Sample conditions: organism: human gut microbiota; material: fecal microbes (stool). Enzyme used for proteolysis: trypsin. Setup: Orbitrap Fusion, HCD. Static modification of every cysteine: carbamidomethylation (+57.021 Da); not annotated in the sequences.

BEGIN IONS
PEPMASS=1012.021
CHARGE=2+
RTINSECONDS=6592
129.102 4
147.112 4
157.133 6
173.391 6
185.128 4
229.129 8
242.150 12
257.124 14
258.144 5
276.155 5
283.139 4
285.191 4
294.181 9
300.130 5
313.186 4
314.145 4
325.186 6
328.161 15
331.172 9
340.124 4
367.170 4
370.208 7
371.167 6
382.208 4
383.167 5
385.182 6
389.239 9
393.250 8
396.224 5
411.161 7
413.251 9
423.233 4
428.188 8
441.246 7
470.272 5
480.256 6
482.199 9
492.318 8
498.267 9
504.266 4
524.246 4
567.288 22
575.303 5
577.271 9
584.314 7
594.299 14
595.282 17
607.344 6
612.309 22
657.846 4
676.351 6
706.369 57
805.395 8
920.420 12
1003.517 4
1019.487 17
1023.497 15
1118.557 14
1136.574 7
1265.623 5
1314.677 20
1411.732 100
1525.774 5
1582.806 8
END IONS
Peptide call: AIGAGAGNPPVVVDETADIEK (prob. 0.99)
Mods: none; Molecular formula: C87H143N23O32; Explained intensity: 73%; Stretches of unproven order: A1-I2, P10-V11
Peak annotations:
y(13)	1411.732
y(13)^2	706.369
b(8)	612.309
y(12)	1314.677
y(9)	1019.487
b(8)-NH3	595.282
internal GAGA	257.124
y(10)	1118.557
b(8)-H2O	594.299
b(3)	242.150
y(8)	920.420
b(7)	498.267
y(3)	389.239
internal PPV	294.181
a(6)	413.251
internal PPVVV	492.318
internal PPVV	393.250
y(15)	1582.806
y(7)	805.395
b(6)	441.246
a(8)	584.314
b(5)	370.208
y(6)	676.351
internal PPVVVD	607.344
b(7)-H2O	480.256
a(2)	157.133
internal GAGN	300.130
y(2)	276.155
y(5)	575.303
y(14)	1525.774
y(2)-H2O	258.144
a(7)	470.272
b(6)-H2O	423.233
a(4)	285.191
y(1)	147.112
y(1)-H2O	129.102
y(4)	504.266
b(2)	185.128
y(12)^2	657.846
b(4)	313.186